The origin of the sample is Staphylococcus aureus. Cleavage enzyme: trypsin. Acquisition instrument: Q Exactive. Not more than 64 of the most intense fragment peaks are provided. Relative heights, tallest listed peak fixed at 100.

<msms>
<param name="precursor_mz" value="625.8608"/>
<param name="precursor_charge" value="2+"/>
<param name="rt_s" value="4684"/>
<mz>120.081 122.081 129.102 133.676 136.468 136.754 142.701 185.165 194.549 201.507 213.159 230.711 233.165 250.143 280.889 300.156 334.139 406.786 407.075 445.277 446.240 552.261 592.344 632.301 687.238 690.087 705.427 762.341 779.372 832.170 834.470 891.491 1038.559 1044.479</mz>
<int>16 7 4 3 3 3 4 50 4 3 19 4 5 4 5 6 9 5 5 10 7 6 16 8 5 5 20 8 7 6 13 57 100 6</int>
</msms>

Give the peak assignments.
445.277 is y4; 592.344 is y5; 705.427 is y6; 834.470 is y7; 891.491 is y8; 1038.559 is y9; 213.159 is b2; 129.102 is y1-H2O; 185.165 is a2; 300.156 is int. GEL; 334.139 is int. FGE; 446.240 is int. LFNA; 120.081 is imm. F

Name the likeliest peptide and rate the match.
VIFGELFNAIK
Confidence: confident, 99%

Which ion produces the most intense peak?
m/z 1038.559 is y9: the last 9 residues (FGELFNAIK), charge 1+.